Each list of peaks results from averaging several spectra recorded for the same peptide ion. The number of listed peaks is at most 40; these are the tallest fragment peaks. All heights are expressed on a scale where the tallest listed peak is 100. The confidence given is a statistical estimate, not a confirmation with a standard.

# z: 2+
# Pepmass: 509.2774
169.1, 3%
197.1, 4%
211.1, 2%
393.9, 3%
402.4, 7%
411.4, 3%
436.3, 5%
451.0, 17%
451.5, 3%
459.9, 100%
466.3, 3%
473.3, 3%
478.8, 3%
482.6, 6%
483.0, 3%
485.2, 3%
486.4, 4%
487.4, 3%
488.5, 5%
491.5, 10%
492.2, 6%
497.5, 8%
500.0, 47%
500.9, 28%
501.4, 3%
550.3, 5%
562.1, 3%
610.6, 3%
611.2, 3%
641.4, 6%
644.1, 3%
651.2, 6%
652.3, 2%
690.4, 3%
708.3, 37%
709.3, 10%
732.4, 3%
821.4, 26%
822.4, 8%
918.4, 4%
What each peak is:
- 169.1: a2
- 197.1: b2
- 411.4: y7²⁺
- 436.3: y3
- 451.0: y8-H2O²⁺
- 459.9: y8²⁺
- 500.0: prec-H2O²⁺
- 550.3: y4
- 651.2: y5
- 652.3: y5 iso1
- 690.4: y6-H2O
- 708.3: y6
- 709.3: y6 iso1
- 821.4: y7
- 822.4: y7 iso1
- 918.4: y8
Best hit: VPLGTNFNR - almost certain, 99%
PTMs: none | Calculated mass: 1016.5403 Da | Explained intensity: 69% | Backbone bonds with an ion: 6 of 8 | Source protein: Lipoyl synthase, mitochondrial (lip5, O13642) | Location: 78-86 | Protein's organism: Schizosaccharomyces pombe

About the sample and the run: The sample is from Schizosaccharomyces pombe. Fragmented using CID. Fragment tolerance: 0.5 m/z.